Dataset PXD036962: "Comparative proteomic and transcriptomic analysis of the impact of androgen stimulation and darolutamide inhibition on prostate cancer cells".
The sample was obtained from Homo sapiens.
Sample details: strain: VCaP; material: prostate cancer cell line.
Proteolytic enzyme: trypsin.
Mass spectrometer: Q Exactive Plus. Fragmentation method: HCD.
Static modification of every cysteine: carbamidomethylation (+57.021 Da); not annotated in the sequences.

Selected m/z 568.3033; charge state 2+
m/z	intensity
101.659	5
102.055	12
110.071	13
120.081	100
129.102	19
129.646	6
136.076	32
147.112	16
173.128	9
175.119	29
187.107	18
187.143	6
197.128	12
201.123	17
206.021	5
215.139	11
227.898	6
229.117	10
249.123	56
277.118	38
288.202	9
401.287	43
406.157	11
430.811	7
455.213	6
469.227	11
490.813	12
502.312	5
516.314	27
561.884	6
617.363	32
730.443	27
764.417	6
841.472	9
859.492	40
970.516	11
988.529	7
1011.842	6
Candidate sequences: {"FEELTN(+0.98)LIR": "confident, 99%"}
Mods: deamidation on N6
Calculated monoisotopic mass: 1134.5921 Da
Precursor mass error: -0.0 ppm
Backbone bonds with an ion: 8 of 8
Fragment annotation:
101.659	5	?
102.055	12	imm E
110.071	13	?
120.081	100	imm F
129.102	19	?
129.646	6	?
136.076	32	?
147.112	16	?
173.128	9	?
175.119	29	y(1)
187.107	18	?
187.143	6	internal LT-CO
197.128	12	internal LT-H2O
201.123	17	internal N(+0.98)L-CO
206.021	5	?
215.139	11	internal LT
227.898	6	?
229.117	10	internal N(+0.98)L
249.123	56	a(2)
277.118	38	b(2)
288.202	9	y(2)
401.287	43	y(3)
406.157	11	b(3)
430.811	7	?
455.213	6	?
469.227	11	?
490.813	12	?
502.312	5	?
516.314	27	y(4)
561.884	6	?
617.363	32	y(5)
730.443	27	y(6)
764.417	6	?
841.472	9	y(7)-H2O
859.492	40	y(7)
970.516	11	y(8)-H2O
988.529	7	y(8)
1011.842	6	?